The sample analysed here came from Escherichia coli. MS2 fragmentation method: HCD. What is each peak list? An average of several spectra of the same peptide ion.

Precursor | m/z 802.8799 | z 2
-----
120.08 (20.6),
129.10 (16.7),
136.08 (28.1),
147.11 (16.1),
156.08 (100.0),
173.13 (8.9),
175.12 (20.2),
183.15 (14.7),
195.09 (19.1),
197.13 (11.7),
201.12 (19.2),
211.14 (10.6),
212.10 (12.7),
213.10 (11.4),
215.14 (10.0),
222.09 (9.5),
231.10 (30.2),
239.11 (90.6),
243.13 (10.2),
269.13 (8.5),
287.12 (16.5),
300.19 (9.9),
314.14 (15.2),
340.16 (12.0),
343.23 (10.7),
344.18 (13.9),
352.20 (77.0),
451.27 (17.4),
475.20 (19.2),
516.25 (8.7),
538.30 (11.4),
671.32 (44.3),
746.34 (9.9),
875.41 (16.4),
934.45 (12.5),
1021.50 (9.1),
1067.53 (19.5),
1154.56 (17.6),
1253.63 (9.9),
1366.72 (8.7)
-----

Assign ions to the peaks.
| m/z | ion |
|---|---|
| 156.08 | y1 |
| 671.32 | y6 |
| 136.08 | Imm-Y |
| 120.08 | Imm-F |
| 475.20 | y4 |
| 287.12 | y2 |
| 875.41 | y8 |
| 183.15 | a2 |
| 934.45 | b9 |
| 340.16 | internal PNGA |
| 211.14 | b2 |
| 746.34 | y14(2+) |
| 516.25 | internal PVSTM |
| 269.13 | internal PNG |

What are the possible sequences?
LPNGANYGFPVSTMH (99%)

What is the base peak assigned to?
Identity of m/z 156.08: y1 - the last residue (H), charge 1+.

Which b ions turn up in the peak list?
b2 and b9.

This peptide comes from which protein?
Glycine betaine/proline betaine-binding periplasmic protein (proX, P0AFM2), residues 244 to 258.

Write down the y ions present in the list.
y1, y2, y4, y6, y8 and y14.